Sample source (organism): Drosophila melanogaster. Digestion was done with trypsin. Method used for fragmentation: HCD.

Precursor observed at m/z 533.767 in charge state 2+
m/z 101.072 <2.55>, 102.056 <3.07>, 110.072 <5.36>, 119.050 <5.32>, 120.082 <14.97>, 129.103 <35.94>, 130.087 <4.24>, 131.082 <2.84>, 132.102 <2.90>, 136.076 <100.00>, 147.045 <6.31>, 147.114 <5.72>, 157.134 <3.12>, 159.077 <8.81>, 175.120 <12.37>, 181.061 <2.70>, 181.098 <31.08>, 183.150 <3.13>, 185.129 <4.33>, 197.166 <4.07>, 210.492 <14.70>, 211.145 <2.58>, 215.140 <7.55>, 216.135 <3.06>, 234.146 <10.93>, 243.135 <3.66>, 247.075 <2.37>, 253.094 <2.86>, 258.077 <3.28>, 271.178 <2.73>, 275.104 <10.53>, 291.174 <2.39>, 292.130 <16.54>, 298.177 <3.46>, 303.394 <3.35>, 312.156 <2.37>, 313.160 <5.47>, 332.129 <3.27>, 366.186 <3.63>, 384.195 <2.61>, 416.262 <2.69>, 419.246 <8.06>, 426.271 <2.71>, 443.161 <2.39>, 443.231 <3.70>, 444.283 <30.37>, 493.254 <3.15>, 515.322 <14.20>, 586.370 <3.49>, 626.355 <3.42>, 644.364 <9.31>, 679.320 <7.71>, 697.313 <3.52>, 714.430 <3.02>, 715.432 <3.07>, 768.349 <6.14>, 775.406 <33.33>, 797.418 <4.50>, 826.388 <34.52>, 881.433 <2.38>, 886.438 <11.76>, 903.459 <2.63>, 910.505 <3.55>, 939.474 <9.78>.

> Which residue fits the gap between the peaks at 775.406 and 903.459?
The residue mass of glutamine (Q) is 128.059, which matches the gap of 128.053.

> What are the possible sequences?
YQMEAPLSK (confidence 0.99)

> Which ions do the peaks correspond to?
136.076: imm. Y
129.103: y1-H2O
775.406: y7
444.283: y4
292.130: b2
515.322: y5
886.438: y8-NH3
234.146: y2
275.104: b2-NH3
644.364: y6
147.114: y1
130.087: y1-NH3
443.231: y8-H2O^2+
298.177: PLS internal
626.355: y6-H2O
332.129: MEA internal
183.150: PL-CO internal
102.056: imm. E
216.135: y2-H2O
426.271: y4-H2O
903.459: y8
211.145: PL internal
101.072: imm. Q

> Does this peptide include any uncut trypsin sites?
Missed cleavages: none.

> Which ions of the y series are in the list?
y1, y2, y4, y5, y6, y7 and y8.